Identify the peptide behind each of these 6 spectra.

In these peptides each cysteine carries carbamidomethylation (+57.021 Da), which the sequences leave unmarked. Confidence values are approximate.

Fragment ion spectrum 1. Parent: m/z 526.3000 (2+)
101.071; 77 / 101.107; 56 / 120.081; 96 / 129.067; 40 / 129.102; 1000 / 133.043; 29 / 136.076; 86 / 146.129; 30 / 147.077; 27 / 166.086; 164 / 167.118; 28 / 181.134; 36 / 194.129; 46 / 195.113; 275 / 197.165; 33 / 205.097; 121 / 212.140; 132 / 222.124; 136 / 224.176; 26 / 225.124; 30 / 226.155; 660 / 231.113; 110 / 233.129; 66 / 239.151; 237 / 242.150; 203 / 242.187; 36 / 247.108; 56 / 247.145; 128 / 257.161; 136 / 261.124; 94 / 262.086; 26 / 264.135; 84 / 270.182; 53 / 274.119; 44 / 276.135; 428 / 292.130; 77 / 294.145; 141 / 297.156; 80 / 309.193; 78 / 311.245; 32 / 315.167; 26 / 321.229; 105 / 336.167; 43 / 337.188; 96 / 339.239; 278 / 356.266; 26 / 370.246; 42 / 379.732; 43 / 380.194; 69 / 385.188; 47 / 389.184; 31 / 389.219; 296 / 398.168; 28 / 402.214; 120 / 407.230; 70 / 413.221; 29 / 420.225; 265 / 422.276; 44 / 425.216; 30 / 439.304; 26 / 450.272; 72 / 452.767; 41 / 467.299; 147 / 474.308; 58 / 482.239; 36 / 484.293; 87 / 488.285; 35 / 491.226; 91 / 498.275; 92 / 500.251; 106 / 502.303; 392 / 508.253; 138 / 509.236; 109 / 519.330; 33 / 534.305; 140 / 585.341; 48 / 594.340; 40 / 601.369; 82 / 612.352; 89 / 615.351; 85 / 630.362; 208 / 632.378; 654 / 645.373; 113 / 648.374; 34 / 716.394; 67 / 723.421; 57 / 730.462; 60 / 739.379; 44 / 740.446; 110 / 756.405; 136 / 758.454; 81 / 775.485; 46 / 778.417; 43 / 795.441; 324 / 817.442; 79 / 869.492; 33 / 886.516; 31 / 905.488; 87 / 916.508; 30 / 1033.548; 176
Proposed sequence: KQYPKIQF
Probability correct: 99%
Precursor error: -0.7 ppm | Share of listed intensity explained: 42%
Annotation: 101.071 (immonium Q); 101.107 (a1); 120.081 (immonium F); 136.076 (immonium Y); 166.086 (y1); 239.151 (b2-H2O); 257.161 (b2); 276.135 (y2-H2O); 294.145 (y2); 339.239 (PKI internal); 370.246 (KIQ internal); 379.732 (b6^2); 389.184 (QYP internal); 389.219 (y3-H2O); 402.214 (b3-H2O); 407.230 (y3); 420.225 (b3); 467.299 (PKIQ internal); 500.251 (b4-NH3); 502.303 (YPKI internal); 615.351 (y5-NH3); 632.378 (y5); 645.373 (b5); 730.462 (a6); 740.446 (b6-H2O); 758.454 (b6); 778.417 (y6-NH3); 795.441 (y6); 869.492 (b7-NH3); 886.516 (b7)

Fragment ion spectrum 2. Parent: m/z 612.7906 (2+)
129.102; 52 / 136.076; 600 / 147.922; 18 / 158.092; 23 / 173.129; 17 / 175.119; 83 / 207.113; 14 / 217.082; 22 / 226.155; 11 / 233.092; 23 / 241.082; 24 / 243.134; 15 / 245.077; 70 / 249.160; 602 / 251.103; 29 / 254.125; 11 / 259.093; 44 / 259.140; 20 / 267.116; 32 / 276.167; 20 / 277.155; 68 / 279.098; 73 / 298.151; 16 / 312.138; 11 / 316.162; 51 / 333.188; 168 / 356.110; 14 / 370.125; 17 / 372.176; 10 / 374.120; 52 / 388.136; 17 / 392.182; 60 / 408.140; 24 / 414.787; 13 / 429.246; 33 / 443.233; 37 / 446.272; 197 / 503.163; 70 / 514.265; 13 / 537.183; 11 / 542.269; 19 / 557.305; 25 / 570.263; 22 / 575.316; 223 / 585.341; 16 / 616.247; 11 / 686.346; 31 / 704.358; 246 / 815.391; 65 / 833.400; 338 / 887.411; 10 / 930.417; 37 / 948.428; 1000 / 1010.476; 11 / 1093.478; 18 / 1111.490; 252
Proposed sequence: LYDEEEIGTR
Probability correct: 99%
Precursor error: -0.3 ppm | Share of listed intensity explained: 92%
Annotation: 136.076 (immonium Y); 158.092 (y1-NH3); 175.119 (y1); 217.082 (DE-CO internal); 241.082 (EE-H2O internal); 243.134 (EI internal); 245.077 (DE internal); 249.160 (a2); 251.103 (YD-CO internal); 259.093 (EE internal); 276.167 (y2); 277.155 (b2); 279.098 (YD internal); 316.162 (y3-NH3); 333.188 (y3); 356.110 (DEE-H2O internal); 370.125 (EEE-H2O internal); 372.176 (EEI internal); 374.120 (DEE internal); 388.136 (EEE internal); 392.182 (b3); 408.140 (YDE internal); 429.246 (y4-NH3); 446.272 (y4); 503.163 (DEEE internal); 537.183 (YDEE internal); 557.305 (y5-H2O); 575.316 (y5); 686.346 (y6-H2O); 704.358 (y6); 815.391 (y7-H2O); 833.400 (y7); 930.417 (y8-H2O); 948.428 (y8); 1093.478 (y9-H2O); 1111.490 (y9)

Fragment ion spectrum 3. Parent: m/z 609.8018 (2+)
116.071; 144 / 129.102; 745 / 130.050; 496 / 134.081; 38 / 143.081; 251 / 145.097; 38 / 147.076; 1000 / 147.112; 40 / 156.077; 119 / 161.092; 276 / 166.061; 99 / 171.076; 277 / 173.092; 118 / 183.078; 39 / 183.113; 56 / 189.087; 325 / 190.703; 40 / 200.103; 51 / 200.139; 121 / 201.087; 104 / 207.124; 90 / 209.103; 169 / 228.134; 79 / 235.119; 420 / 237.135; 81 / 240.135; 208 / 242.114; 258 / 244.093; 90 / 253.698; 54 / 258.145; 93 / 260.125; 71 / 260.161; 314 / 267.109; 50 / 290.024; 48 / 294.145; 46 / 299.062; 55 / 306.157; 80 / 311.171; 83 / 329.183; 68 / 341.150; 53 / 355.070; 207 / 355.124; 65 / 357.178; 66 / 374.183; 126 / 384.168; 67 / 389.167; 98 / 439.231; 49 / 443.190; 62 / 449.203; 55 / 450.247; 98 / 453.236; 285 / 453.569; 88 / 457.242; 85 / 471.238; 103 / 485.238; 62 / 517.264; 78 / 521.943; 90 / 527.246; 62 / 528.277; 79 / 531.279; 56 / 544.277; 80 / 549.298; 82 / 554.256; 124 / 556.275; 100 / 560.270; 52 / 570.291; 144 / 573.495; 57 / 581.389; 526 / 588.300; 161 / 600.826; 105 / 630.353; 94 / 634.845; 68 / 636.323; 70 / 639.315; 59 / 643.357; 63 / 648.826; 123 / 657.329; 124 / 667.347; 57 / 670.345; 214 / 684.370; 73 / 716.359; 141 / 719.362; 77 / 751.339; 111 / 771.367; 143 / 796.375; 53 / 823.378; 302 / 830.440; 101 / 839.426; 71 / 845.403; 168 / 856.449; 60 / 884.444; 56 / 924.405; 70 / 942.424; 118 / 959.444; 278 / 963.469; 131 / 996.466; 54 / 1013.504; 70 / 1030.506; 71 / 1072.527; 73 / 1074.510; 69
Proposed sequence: STAEKAQENLQ
Probability correct: 99%
Precursor error: +0.2 ppm | Share of listed intensity explained: 37%
Annotation: 130.050 (y1-NH3); 147.076 (y1); 161.092 (a2); 171.076 (b2-H2O); 189.087 (b2); 242.114 (b3-H2O); 260.125 (b3); 260.161 (y2); 311.171 (AEK-H2O internal); 329.183 (AEK internal); 357.178 (y3-NH3); 389.167 (b4); 443.190 (AQEN internal); 457.242 (EKAQ internal); 471.238 (y8-H2O^2); 485.238 (y4-H2O); 517.264 (b5); 570.291 (b6-H2O); 588.300 (b6); 716.359 (b7); 830.440 (y7); 845.403 (b8); 942.424 (b9-NH3); 959.444 (b9); 1072.527 (b10)

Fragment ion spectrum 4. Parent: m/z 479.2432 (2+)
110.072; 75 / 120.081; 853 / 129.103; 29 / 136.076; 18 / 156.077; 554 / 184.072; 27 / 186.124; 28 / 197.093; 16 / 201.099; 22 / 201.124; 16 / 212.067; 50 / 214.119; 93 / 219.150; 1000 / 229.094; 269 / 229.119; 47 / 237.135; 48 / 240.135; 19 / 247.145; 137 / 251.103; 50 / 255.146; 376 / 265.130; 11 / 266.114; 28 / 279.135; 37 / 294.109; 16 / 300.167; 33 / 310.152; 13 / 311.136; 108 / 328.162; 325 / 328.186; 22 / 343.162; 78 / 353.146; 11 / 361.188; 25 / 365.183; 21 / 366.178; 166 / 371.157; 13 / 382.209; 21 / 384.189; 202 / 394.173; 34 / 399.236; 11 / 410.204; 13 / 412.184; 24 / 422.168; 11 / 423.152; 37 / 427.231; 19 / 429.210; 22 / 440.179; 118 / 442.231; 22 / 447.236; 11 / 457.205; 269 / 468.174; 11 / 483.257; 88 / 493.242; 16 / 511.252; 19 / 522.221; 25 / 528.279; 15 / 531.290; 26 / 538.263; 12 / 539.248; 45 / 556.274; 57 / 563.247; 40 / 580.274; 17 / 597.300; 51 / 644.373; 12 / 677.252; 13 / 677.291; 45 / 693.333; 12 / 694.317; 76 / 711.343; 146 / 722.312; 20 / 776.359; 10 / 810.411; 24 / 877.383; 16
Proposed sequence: FVNNVEVH
Probability correct: 99%
Precursor error: +0.3 ppm | Share of listed intensity explained: 81%
Annotation: 110.072 (immonium H); 120.081 (immonium F); 156.077 (y1); 186.124 (VN-CO internal); 201.099 (NN-CO internal); 201.124 (VE-CO internal); 214.119 (VN internal); 219.150 (a2); 229.094 (NN internal); 229.119 (VE internal); 237.135 (y2-H2O); 247.145 (b2); 255.146 (y2); 328.162 (VNN internal); 328.186 (VEV internal); 343.162 (NVE internal); 361.188 (b3); 366.178 (y3-H2O); 384.189 (y3); 427.231 (VNNV internal); 442.231 (NVEV internal); 457.205 (NNVE internal); 483.257 (y4); 580.274 (y5-NH3); 597.300 (y5); 693.333 (y6-H2O); 694.317 (y6-NH3); 711.343 (y6); 810.411 (y7)

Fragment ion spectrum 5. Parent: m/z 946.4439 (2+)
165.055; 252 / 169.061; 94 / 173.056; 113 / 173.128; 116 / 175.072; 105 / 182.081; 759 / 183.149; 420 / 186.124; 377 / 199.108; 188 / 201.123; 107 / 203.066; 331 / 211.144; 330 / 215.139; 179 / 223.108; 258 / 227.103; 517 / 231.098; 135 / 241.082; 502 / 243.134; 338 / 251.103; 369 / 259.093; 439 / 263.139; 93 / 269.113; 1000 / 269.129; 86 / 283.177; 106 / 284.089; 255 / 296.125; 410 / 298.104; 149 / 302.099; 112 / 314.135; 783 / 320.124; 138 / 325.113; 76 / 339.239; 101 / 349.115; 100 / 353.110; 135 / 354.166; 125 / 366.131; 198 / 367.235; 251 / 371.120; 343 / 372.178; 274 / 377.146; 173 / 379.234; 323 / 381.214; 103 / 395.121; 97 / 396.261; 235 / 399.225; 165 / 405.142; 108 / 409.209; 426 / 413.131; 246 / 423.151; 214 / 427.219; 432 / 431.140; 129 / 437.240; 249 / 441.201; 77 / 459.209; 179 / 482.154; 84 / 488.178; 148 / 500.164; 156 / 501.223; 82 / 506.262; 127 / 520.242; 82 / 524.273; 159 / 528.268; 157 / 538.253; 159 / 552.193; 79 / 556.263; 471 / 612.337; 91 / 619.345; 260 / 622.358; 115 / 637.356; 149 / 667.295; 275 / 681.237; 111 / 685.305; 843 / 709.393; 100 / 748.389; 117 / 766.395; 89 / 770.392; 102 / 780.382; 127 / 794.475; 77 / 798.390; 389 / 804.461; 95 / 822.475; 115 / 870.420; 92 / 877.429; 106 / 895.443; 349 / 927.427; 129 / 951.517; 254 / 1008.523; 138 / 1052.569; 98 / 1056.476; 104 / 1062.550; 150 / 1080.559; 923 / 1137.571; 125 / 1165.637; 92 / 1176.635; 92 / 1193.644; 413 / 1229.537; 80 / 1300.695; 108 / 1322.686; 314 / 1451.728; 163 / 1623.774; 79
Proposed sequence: GKPLPESIEEIEEGDSY
Probability correct: 99%
Precursor error: -0.1 ppm | Share of listed intensity explained: 51%
Annotation: 182.081 (y1); 186.124 (b2); 251.103 (y2-H2O); 269.113 (y2); 283.177 (b3); 284.089 (EGD-H2O internal); 296.125 (PES-H2O internal); 302.099 (EGD internal); 314.135 (PES internal); 339.239 (KPL internal); 354.166 (IEE-H2O internal); 366.131 (y3-H2O); 372.178 (IEE internal); 379.234 (b4-NH3); 396.261 (b4); 423.151 (y4-H2O); 427.219 (LPES internal); 431.140 (EEGD internal); 437.240 (PLPE internal); 459.209 (ESIE internal); 501.223 (EEIE internal); 524.273 (PLPES internal); 552.193 (y5-H2O); 556.263 (PESIE internal); 622.358 (b6); 637.356 (PLPESI internal); 681.237 (y6-H2O); 685.305 (PESIEE internal); 709.393 (b7); 794.475 (a8); 804.461 (b8-H2O); 822.475 (b8); 951.517 (b9); 1052.569 (a10); 1062.550 (b10-H2O); 1080.559 (b10); 1193.644 (b11); 1322.686 (b12); 1451.728 (b13); 1623.774 (b15)

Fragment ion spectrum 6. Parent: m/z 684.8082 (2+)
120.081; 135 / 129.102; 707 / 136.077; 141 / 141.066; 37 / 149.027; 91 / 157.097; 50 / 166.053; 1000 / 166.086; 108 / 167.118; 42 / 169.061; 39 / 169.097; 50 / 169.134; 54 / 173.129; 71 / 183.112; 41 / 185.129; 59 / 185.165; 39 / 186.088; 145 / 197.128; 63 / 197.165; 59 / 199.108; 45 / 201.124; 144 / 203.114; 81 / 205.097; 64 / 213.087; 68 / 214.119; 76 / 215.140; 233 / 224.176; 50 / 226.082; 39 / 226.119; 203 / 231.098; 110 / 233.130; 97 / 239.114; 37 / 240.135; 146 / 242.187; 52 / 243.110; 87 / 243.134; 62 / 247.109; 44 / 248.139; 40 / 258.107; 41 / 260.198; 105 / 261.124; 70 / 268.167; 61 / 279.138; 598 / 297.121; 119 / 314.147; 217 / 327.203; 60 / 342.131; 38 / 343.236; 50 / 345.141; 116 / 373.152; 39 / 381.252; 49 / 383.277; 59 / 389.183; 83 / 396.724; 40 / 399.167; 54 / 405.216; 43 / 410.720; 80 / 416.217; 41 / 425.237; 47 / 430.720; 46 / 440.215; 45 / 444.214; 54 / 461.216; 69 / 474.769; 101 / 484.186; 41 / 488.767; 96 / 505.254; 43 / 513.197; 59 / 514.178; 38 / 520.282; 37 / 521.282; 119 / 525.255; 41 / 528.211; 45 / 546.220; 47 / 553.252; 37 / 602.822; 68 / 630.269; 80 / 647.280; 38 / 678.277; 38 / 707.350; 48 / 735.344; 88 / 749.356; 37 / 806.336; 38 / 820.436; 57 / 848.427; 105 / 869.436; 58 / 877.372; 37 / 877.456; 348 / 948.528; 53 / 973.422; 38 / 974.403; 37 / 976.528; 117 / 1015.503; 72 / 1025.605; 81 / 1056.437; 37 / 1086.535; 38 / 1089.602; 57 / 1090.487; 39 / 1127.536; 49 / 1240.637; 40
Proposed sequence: ANQFGETENVLM[Oxidation]
Probability correct: 99%
Precursor error: -0.6 ppm | Share of listed intensity explained: 31%
Annotation: 120.081 (immonium F); 166.053 (y1); 169.061 (b2-NH3); 186.088 (b2); 215.140 (y2-CH4SO); 279.138 (y2); 297.121 (b3-NH3); 314.147 (b3); 327.203 (NVL internal); 345.141 (TEN internal); 444.214 (TENV internal); 461.216 (b4); 647.280 (b6); 877.372 (b8); 1090.487 (b10)

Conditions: The analysed material came from Caenorhabditis elegans. Proteolysis: chymotrypsin.